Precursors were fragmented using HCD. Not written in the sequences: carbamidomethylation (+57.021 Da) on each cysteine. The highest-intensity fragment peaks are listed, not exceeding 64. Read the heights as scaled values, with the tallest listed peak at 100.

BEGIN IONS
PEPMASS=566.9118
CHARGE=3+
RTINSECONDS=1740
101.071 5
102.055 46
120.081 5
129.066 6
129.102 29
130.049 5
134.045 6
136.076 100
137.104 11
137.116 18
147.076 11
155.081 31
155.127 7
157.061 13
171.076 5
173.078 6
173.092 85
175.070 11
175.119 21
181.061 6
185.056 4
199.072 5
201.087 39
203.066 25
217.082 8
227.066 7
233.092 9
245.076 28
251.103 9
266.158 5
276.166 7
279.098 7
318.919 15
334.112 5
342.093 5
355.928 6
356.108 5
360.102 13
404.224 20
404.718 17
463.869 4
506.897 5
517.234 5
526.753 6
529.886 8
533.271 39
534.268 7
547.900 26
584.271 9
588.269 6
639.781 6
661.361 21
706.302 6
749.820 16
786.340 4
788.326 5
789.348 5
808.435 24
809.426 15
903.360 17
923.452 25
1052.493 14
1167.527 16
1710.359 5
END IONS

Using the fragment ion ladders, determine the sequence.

Neutral precursor mass: 1697.714 Da, from m/z 566.9118 at charge 3+.

y ladder from the C-terminus, baseline water + proton = 19.018:
y1 175.119: +156.101 = R
y2 276.166: +101.047 = T
y3 404.224: +128.058 = Q
y4 533.271: +129.047 = E
y5 661.361: +128.090 = K
y6 808.435: +147.074 = F
y7 923.452: +115.017 = D
y8 1052.493: +129.041 = E
y9 1167.527: +115.034 = D
Remainder from the last y ion to MH+: 531.19 = an unresolved gap

Partial sequence: [gap 531.19]DEDFKEQTR.

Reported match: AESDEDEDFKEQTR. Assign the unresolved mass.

AESDE accounts for the 531.19 gap (calc. 531.181).
Peptide mass: 1697.702 Da (calculated).

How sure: high
Fragment ions: {"y1": 175.119, "y2": 276.166, "y3": 404.224, "y4": 533.271, "y5": 661.361, "y6": 808.435, "y6++": 404.718, "y7": 923.452, "y8": 1052.493, "y8++": 526.753, "y9": 1167.527, "y9++": 584.271, "y11++": 706.302, "y12++": 749.820, "b2": 201.087, "y10-H2O++": 639.781, "a2": 173.092, "int. DED-H2O": 342.093, "int. DED": 360.102, "imm(Q)": 101.071, "imm(E)": 102.055, "imm(F)": 120.081}